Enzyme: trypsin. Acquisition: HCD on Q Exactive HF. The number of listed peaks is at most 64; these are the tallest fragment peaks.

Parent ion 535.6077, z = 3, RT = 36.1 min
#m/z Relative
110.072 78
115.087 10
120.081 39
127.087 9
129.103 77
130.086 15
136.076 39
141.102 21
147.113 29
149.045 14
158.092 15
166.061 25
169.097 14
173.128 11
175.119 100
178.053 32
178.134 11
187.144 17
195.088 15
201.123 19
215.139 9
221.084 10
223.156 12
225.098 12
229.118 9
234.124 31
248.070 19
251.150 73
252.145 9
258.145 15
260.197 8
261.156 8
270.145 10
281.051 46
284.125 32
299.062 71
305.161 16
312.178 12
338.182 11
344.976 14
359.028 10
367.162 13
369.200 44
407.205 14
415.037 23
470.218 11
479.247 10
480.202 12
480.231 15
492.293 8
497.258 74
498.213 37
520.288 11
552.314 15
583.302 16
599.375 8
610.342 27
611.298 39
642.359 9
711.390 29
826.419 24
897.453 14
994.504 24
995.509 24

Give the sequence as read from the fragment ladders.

The precursor, m/z 535.6077 with charge state 3+, has neutral mass 1603.801 Da.

The y series goes from the C-terminus, and its starting value is water plus a proton (19.018):
y1 175.119: +156.101 = R
y2 312.178: +137.059 = H
y3 369.200: +57.022 = G
y4 497.258: +128.058 = Q
y5 610.342: +113.084 = L/I
y6 711.390: +101.048 = T
y7 826.419: +115.029 = D
y8 897.453: +71.034 = A
y9 994.504: +97.051 = P
How far from the last y ion to MH+? 610.30 = unidentified residues

The b ions, taken from the N-terminus, build up from a proton (1.007):
b2 251.150: +250.143 = perhaps H + L/I (order unknown)
b3 338.182: +87.032 = S
b4 498.213: +160.031 = C(+57.02)
b5 611.298: +113.085 = L/I

Reading, N- to C-terminus: <250.143>SC(cam)LPADTLQGHR (unresolved stretches are given as masses). Read L as L or I.

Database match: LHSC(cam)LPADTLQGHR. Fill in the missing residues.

LH weighs 250.143, for the gap of 250.143.
Calculated mass 1603.789 Da; observed 1603.801 Da.

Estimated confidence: confident
Peak annotations: 175.119 y_1 | 110.072 imm(H) | 497.258 y_4 | 251.150 b_2 | 369.200 y_3 | 611.298 b_5 | 498.213 b_4 | 284.125 int. PAD | 711.390 y_6 | 610.342 y_5 | 826.419 y_7 | 995.509 y_9 M+1 | 994.504 y_9 | 141.102 int. PA-CO | 248.070 int. SC(cam) | 187.144 int. TL-CO | 583.302 a_5 | 195.088 int. GH | 480.231 y_4-NH3 | 158.092 y_1-NH3 | 897.453 y_8 | 169.097 int. PA | 225.098 int. HS | 480.202 b_4-H2O | 312.178 y_2 | 223.156 a_2 | 470.218 a_4 | 338.182 b_3 | 479.247 y_4-H2O | 215.139 int. TL